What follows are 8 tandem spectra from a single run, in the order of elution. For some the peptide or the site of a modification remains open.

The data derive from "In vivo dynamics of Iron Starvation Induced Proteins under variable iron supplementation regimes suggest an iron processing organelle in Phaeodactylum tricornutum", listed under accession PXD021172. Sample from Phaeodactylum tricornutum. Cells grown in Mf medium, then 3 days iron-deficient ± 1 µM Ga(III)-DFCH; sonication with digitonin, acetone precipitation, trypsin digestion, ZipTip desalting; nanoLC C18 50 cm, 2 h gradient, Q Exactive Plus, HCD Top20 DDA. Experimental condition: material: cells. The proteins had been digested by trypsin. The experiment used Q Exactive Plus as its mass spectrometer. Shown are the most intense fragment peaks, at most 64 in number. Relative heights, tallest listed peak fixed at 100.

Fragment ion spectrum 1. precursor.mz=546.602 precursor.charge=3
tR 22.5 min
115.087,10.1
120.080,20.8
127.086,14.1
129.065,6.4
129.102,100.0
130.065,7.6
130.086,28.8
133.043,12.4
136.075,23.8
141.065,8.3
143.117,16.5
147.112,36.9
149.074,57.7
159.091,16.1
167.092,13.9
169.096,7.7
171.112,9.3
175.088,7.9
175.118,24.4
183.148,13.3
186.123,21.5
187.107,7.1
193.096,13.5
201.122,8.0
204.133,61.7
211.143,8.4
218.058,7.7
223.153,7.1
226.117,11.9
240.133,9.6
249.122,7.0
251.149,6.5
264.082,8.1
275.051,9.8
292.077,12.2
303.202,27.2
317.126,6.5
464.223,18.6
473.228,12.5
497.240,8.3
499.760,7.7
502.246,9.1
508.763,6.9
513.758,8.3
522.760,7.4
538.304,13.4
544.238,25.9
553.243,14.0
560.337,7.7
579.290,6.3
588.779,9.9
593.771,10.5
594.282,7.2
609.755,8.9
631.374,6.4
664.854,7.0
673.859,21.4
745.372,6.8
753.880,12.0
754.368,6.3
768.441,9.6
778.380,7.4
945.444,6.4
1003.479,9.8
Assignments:
| m/z | ion |
|---|---|
| 129.102 | y1-H2O |
| 204.133 | y2 |
| 147.112 | y1 |
| 130.086 | y1-NH3 |
| 303.202 | y3 |
| 186.123 | y2-H2O |
| 673.859 | y13²⁺ |
| 538.304 | y10²⁺ |
| 133.043 | imm. C(cam) |
| 292.077 | b2 |
| 753.880 | y14²⁺ |
| 609.755 | b11-H2O²⁺ |
| 264.082 | a2 |
| 560.337 | y6 |
| 187.107 | y2-NH3 |
| 664.854 | y13-H2O²⁺ |
| 317.126 | int. C(cam)GV |
| 631.374 | y7 |
Proposed peptide: MC(cam)GVDH(cam)IHAGTVVGK
P(correct): 60%
Not ruled out: MC(cam)GVDHIH(cam)AGTVVGK, 10%; something else, 30%
Same sequence; the site is what is uncertain.

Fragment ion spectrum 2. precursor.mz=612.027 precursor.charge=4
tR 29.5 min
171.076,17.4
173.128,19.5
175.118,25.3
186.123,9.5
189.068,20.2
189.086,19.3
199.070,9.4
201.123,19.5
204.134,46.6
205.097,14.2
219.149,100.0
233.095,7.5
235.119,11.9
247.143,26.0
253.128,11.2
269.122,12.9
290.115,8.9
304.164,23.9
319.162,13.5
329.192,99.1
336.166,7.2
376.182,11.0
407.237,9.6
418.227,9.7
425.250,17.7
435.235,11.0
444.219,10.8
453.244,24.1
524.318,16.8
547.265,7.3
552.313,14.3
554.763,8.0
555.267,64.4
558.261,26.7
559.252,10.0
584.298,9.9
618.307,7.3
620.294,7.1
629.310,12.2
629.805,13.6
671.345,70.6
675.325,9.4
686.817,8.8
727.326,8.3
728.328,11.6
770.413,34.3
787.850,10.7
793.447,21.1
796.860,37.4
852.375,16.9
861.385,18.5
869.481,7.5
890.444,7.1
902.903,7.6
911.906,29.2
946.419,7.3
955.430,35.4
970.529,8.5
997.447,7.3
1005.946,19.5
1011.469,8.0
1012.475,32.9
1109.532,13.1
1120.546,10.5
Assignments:
| m/z | ion |
|---|---|
| 219.149 | a2 |
| 204.134 | y2 |
| 796.860 | y14²⁺ |
| 955.430 | y17²⁺ |
| 911.906 | y16²⁺ |
| 247.143 | b2 |
| 304.164 | b3 |
| 1005.946 | y18²⁺ |
| 861.385 | y15²⁺ |
| 852.375 | y15-H2O²⁺ |
| 319.162 | y3 |
| 629.310 | y11²⁺ |
| 787.850 | y14-H2O²⁺ |
| 1120.546 | y10 |
| 418.227 | y4 |
| 186.123 | y2-H2O |
| 290.115 | int. GMT |
| 686.817 | y12²⁺ |
| 902.903 | y16-H2O²⁺ |
| 547.265 | y5 |
| 618.307 | y6 |
| 946.419 | y17-H2O²⁺ |
| 997.447 | y18-NH3²⁺ |
| 620.294 | y11-H2O²⁺ |
| 890.444 | y8 |
Proposed peptide: VFGMTSTEGYDHTESK(cam)AEVDGK
P(correct): 30%
Not ruled out: VFGMTSTEGYDHTE(cam)SKAEVDGK, 20%; VFGMTSTEGYDHTESKAE(cam)VDGK, 15%; something else, 35%
Same sequence; the site is what is uncertain.

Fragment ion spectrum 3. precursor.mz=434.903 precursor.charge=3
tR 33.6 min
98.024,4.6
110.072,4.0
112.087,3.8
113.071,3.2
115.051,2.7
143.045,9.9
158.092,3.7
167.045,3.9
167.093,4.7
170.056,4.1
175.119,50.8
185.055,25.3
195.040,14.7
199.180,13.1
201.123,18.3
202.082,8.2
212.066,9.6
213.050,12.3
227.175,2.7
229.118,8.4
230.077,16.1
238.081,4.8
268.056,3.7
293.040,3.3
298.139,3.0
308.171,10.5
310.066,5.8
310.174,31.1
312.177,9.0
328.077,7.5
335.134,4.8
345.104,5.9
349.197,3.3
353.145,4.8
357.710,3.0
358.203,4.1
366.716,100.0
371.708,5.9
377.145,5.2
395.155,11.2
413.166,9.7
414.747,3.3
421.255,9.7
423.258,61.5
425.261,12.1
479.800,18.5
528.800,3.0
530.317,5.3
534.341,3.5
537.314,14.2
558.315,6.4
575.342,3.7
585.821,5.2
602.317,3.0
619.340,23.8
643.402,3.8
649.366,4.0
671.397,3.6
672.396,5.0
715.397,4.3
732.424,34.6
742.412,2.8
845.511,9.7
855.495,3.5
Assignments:
| m/z | ion |
|---|---|
| 366.716 | y5²⁺ |
| 423.258 | y6²⁺ |
| 175.119 | y1 |
| 732.424 | y5 |
| 310.174 | y4²⁺ |
| 619.340 | y4 |
| 479.800 | y7²⁺ |
| 201.123 | int. DL-CO |
| 230.077 | b2 |
| 537.314 | y8²⁺ |
| 199.180 | int. LI-CO |
| 213.050 | b2-NH3 |
| 425.261 | y3 |
| 308.171 | int. LH(cam) |
| 421.255 | int. ILH(cam) |
| 845.511 | y6 |
| 212.066 | b2-H2O |
| 312.177 | y2 |
| 229.118 | int. DL |
| 202.082 | a2 |
| 328.077 | b3-NH3 |
| 558.315 | int. LH(cam)LH |
| 345.104 | b3 |
| 585.821 | y9-NH3²⁺ |
| 715.397 | y5-NH3 |
| 358.203 | y5-NH3²⁺ |
| 110.072 | imm. H |
| 112.087 | imm. R-NH3 |
| 158.092 | y1-NH3 |
| 534.341 | int. LILH(cam) |
| 414.747 | y6-NH3²⁺ |
| 602.317 | y4-NH3 |
| 528.800 | y8-NH3²⁺ |
| 227.175 | int. LI |
Proposed peptide: DNDLILH(cam)LHR
P(correct): 90%
PTMs: carbamidomethylation on H7
Formula: C56H91N19O17
Monoisotopic mass: 1301.6840 Da
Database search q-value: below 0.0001

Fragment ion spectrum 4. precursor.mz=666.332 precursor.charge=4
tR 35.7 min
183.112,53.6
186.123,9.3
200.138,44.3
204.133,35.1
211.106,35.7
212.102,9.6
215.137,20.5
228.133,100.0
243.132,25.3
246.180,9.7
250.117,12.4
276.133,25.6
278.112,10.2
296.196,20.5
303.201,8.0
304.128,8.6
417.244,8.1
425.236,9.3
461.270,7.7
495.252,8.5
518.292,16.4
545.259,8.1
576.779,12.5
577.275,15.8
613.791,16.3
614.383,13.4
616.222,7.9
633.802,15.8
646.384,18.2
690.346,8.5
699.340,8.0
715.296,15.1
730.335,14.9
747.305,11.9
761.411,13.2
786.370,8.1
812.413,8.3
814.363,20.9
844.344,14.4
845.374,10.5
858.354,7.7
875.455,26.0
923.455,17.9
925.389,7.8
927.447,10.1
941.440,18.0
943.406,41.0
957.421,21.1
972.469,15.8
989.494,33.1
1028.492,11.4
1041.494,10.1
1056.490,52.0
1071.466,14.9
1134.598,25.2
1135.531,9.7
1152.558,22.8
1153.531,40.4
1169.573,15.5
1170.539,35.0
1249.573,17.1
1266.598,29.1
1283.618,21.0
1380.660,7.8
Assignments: nothing assigned
Proposed peptide: no confident match

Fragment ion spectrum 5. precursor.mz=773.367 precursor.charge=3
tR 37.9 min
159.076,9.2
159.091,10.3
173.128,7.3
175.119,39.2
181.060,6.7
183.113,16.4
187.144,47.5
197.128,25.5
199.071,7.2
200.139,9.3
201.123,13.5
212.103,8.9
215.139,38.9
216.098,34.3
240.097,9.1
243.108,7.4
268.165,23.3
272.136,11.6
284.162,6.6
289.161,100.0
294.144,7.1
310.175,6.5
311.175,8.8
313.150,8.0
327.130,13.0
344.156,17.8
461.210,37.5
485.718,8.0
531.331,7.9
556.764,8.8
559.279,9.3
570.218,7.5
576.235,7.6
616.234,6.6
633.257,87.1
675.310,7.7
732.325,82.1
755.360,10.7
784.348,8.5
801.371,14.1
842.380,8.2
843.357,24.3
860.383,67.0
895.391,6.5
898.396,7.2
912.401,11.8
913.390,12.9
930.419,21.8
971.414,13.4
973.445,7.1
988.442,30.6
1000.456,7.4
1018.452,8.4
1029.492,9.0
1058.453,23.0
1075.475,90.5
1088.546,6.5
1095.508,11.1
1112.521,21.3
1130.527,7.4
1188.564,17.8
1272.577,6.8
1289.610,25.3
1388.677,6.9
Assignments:
| m/z | ion |
|---|---|
| 289.161 | y2 |
| 1075.475 | y9 |
| 633.257 | y5 |
| 732.325 | y6 |
| 860.383 | y7 |
| 187.144 | a2 |
| 175.119 | y1 |
| 215.139 | b2 |
| 461.210 | y4 |
| 216.098 | int. SQ |
| 988.442 | y8 |
| 197.128 | b2-H2O |
| 1289.610 | y11 |
| 843.357 | y7-NH3 |
| 268.165 | b3-H2O |
| 1058.453 | y9-NH3 |
| 930.419 | b9 |
| 1112.521 | b11-H2O |
| 344.156 | int. SQQ |
| 1188.564 | y10 |
| 183.113 | int. VT-H2O |
| 801.371 | b8 |
| 201.123 | int. VT |
| 971.414 | y8-NH3 |
| 913.390 | b9-NH3 |
| 912.401 | b9-H2O |
| 272.136 | y2-NH3 |
| 559.279 | b6 |
| 159.076 | int. AS |
| 1029.492 | b10 |
| 784.348 | b8-NH3 |
| 842.380 | y7-H2O |
| 485.718 | y8-H2O²⁺ |
| 243.108 | int. NQ |
| 1130.527 | b11 |
| 173.128 | int. VT-CO |
| 973.445 | y17²⁺ |
| 1388.677 | y12 |
| 1272.577 | y11-NH3 |
| 616.234 | y5-NH3 |
Proposed peptide: LTASADNQEVTISQQVD(cam)GDNR
P(correct): 75%
Not ruled out: something else, 25%

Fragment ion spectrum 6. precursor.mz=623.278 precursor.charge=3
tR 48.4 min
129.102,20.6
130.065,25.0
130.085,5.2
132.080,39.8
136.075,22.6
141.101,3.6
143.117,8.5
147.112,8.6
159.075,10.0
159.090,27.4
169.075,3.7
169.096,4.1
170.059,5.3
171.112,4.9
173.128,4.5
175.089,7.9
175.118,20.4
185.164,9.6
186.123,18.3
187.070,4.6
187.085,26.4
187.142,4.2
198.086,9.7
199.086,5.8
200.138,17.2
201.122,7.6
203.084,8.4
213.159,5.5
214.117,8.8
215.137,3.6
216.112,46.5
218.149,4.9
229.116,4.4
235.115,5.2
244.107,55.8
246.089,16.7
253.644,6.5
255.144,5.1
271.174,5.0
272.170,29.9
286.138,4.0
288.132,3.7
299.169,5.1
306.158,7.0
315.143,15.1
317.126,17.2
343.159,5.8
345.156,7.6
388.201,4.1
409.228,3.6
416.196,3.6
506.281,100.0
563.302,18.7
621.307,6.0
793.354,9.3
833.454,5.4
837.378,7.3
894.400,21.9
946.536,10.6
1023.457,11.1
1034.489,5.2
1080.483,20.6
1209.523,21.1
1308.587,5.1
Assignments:
| m/z | ion |
|---|---|
| 506.281 | y4 |
| 244.107 | b2 |
| 216.112 | a2 |
| 272.170 | y2 |
| 159.090 | imm. W |
| 894.400 | y7 |
| 1209.523 | y9 |
| 1080.483 | y8 |
| 175.118 | y1 |
| 186.123 | int. NV-CO |
| 317.126 | int. AMN |
| 246.089 | int. MN |
| 315.143 | b3 |
| 793.354 | y6 |
| 214.117 | int. NV |
| 203.084 | int. AM |
| 175.089 | int. AM-CO |
| 201.122 | int. VE-CO |
| 345.156 | int. MNV |
| 253.644 | y4²⁺ |
| 621.307 | y5 |
| 343.159 | int. NVE |
| 235.115 | int. PH |
| 1308.587 | y10 |
| 255.144 | y2-NH3 |
| 229.116 | int. VE |
| 288.132 | int. WT |
| 416.196 | int. AMNV |
| 409.228 | y3 |
Proposed peptide: GWAMNVEWTD(cam)DPHPR
P(correct): 70%
Not ruled out: something else, 30%

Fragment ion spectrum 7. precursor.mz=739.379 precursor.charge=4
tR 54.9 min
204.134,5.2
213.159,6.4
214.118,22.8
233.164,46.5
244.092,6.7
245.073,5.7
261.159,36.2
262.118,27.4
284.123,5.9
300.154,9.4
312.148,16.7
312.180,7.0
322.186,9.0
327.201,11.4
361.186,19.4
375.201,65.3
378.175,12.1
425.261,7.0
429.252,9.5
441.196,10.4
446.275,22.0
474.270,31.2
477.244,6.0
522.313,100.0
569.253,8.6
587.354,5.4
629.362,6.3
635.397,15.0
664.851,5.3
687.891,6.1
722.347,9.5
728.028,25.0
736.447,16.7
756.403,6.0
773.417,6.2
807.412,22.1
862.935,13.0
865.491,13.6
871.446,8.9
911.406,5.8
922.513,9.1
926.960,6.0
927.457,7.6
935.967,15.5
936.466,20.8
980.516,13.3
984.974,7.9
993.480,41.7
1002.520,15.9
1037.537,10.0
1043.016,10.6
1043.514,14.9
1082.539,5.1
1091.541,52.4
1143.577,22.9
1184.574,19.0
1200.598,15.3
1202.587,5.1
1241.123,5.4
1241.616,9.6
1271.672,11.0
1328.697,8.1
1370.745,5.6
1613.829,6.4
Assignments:
| m/z | ion |
|---|---|
| 522.313 | y4 |
| 375.201 | b3 |
| 1091.541 | y18²⁺ |
| 233.164 | a2 |
| 993.480 | y16²⁺ |
| 261.159 | b2 |
| 474.270 | b4 |
| 262.118 | int. FN |
| 728.028 | y18³⁺ |
| 214.118 | int. NV |
| 807.412 | y13²⁺ |
| 446.275 | a4 |
| 936.466 | y15²⁺ M+1 |
| 361.186 | int. FNV |
| 1184.574 | y20²⁺ |
| 736.447 | y6 |
| 935.967 | y15²⁺ |
| 1200.598 | y9 |
| 635.397 | y5 |
| 1043.514 | y17²⁺ M+1 |
| 865.491 | y7 |
| 862.935 | y14-NH3²⁺ |
| 327.201 | int. NVI |
| 1043.016 | y17²⁺ |
| 441.196 | int. EPVD |
| 1037.537 | y8 |
| 1241.616 | y21²⁺ M+1 |
| 300.154 | int. IGE |
| 871.446 | y14²⁺ |
| 569.253 | int. PVDEQ |
| 1328.697 | y10 |
| 984.974 | y16-NH3²⁺ |
| 927.457 | b24³⁺ |
| 312.180 | y2 |
| 425.261 | y3 |
| 1613.829 | y13 |
| 213.159 | int. VI |
| 773.417 | b7 |
| 926.960 | y15-H2O²⁺ |
| 284.123 | int. GEP |
| 1241.123 | y21²⁺ |
| 587.354 | b5 |
| 664.851 | y10²⁺ |
| 1082.539 | y18-H2O²⁺ |
Proposed peptide: IFNVIGEPVDEQGEVKYD(cam)ETLPIHR
P(correct): 25%
Not ruled out: IFNVIGEPVDEQGE(cam)VKYDETLPIHR, 20%; IFNVIGEPVDEQGEVK(cam)YDETLPIHR, 15%; IFNVIGEPVDEQGEVKYDE(cam)TLPIHR, 10%; something else, 30%
Same sequence; the site is what is uncertain.

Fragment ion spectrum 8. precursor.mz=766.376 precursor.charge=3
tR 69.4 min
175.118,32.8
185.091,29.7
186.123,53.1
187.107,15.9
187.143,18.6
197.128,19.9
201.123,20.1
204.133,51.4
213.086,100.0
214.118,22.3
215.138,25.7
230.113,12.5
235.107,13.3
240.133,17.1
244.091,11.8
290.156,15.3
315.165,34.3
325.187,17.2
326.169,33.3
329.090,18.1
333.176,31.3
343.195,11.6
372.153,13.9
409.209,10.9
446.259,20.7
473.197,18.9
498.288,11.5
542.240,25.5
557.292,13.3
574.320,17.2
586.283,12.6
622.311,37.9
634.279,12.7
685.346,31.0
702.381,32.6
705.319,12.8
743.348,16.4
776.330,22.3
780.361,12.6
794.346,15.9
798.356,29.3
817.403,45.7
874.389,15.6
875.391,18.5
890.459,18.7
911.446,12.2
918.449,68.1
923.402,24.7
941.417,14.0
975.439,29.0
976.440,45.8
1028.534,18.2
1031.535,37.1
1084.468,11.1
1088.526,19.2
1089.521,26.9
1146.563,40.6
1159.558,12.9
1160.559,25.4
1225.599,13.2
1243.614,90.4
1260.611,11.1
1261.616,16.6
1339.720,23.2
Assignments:
| m/z | ion |
|---|---|
| 213.086 | int. PD |
| 1243.614 | y10 |
| 918.449 | y7 |
| 186.123 | y1-H2O |
| 204.133 | y1 |
| 817.403 | y6 |
| 1146.563 | y9 |
| 622.311 | y10²⁺ |
| 1031.535 | y8 |
| 315.165 | y2-H2O |
| 326.169 | b3-NH3 |
| 702.381 | y5 |
| 333.176 | y2 |
| 685.346 | y5-NH3 |
| 185.091 | int. PD-CO |
| 215.138 | b2 |
| 542.240 | b5-H2O |
| 923.402 | b8-H2O |
| 776.330 | b7-H2O |
| 446.259 | y3 |
| 197.128 | b2-H2O |
| 473.197 | int. TDQQ |
| 187.143 | a2 |
| 574.320 | y4 |
| 325.187 | b3-H2O |
| 187.107 | y1-NH3 |
| 794.346 | b7 |
| 941.417 | b8 |
| 372.153 | int. DQQ |
| 557.292 | y4-NH3 |
| 235.107 | int. FS |
| 1225.599 | y10-H2O |
| 230.113 | int. TQ |
| 244.091 | int. DQ |
| 343.195 | b3 |
| 409.209 | y6²⁺ |
Proposed peptide: LTQGC(cam)FSFLPDLTDQQIEK(cam)
P(correct): 70%
Not ruled out: something else, 30%